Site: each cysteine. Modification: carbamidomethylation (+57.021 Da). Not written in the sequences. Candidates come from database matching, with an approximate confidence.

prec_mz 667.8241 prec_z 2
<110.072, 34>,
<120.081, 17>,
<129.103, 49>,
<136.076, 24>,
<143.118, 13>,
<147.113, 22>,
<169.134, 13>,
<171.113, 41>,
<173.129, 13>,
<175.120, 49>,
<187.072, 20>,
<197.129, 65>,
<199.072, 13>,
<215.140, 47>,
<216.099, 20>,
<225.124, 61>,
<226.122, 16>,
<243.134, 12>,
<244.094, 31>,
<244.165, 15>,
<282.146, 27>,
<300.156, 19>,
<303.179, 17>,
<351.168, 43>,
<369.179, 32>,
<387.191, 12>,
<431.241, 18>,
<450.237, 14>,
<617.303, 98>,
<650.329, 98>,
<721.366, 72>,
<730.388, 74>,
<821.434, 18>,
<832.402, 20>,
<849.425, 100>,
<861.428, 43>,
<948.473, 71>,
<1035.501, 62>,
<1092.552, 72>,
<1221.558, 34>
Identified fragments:
617.30	y6
730.39	y7
1035.50	y10
175.12	y1
861.43	y8
171.11	b2
1221.56	y12
369.18	b4-H2O
282.15	b3-H2O
187.07	int GQ[Deamidated]
300.16	b3
431.24	y4
303.18	y3
143.12	a2
387.19	b4
Sequence: LGQ[Deamidated]SSMLGEQGAR 0.99
Modifications: deamidation on Q3 | Chemical formula: C53H91N17O21S | Theoretical neutral mass: 1333.6296 Da | Precursor mass error: +3.0 ppm | Matched intensity: 37% | Cleavages seen: 10 of 12 | Protein: Laminin subunit beta-3 (LAMB3, Q13751) | Organism: Homo sapiens | Measured neutral mass: 1333.634 Da | Residues the ladder does not order: G8-E9, G11-A12

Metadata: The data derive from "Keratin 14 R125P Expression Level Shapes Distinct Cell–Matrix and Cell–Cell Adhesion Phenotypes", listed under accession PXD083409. Sample species: Homo sapiens. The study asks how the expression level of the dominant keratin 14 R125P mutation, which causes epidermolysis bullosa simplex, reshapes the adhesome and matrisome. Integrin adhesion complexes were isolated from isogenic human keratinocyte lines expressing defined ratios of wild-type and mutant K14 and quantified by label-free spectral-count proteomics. The protein sample was treated with trypsin for digestion. Analysis was carried out on Q Exactive HF.